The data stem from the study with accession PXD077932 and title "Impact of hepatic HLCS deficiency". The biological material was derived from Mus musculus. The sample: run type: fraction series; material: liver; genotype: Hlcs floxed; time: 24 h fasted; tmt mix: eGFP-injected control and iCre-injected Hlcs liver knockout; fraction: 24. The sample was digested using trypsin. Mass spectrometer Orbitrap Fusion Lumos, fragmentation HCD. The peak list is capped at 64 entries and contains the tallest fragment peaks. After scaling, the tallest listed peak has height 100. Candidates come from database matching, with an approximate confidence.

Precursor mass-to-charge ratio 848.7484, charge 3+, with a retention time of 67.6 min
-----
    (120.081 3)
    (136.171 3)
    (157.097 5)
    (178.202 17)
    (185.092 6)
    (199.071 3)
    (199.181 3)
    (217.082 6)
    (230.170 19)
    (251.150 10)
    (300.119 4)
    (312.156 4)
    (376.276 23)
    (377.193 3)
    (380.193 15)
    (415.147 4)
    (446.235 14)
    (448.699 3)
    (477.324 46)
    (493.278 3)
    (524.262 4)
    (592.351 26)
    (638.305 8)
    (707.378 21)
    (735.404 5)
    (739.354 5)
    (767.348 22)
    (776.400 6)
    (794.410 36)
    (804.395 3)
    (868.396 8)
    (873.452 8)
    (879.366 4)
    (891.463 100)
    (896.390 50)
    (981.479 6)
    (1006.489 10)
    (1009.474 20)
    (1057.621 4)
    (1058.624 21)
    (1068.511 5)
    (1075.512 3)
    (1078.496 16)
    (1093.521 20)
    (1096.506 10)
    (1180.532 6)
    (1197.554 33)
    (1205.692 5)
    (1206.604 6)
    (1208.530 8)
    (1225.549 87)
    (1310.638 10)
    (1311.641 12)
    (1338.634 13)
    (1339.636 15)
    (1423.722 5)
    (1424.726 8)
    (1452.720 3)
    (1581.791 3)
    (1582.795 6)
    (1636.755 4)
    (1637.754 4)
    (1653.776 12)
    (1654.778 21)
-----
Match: RGYFNEELSEILSDPSDDTK(+229.16)
Confidence: secure
Formula: C107[13C]4H171N26[15N]O41
Calculated monoisotopic mass: 2543.2230 Da
Bond coverage: 17 of 19
From protein: Desmoplakin (Dsp, E9Q557)
Protein positions: 2406-2425
Measured neutral mass: 2543.223 Da
Assigned peaks: y1 +K(+229.16) 376.276, y2 +T 477.324, y3 +D 592.351, y4 +D 707.378, y5 +S 794.410, y6 +P 891.463, y6++ 446.235, y7 +D 1006.489, y8 +S 1093.521, y9 +L 1206.604, b3 +RGY 377.193, b4 +F 524.262, b5 +N 638.305, b6 +E 767.348, b7 +E 896.390, b7++ 448.699, b8 +L 1009.474, b9 +S 1096.506, b10 +E 1225.549, b11 +I 1338.634, b14 +LSD 1653.776, y5-H2O 776.400, y6-H2O 873.452, y8-H2O 1075.512, b7-NH3 879.366, b9-H2O 1078.496, b10-NH3 1208.530, b14-NH3 1636.755, a6 739.354, a7 868.396, a8 981.479, a9 1068.511, a10 1197.554, a11 1310.638, PS-CO internal 157.097, PS internal 185.092, SE-H2O internal 199.071, SE internal 217.082, SDP internal 300.119, DPSD internal 415.147, imm(F) 120.081, tag ion 230.170, a11 M+1 1311.641, b11 M+1 1339.636, b14-NH3 M+1 1637.754, b14 M+1 1654.778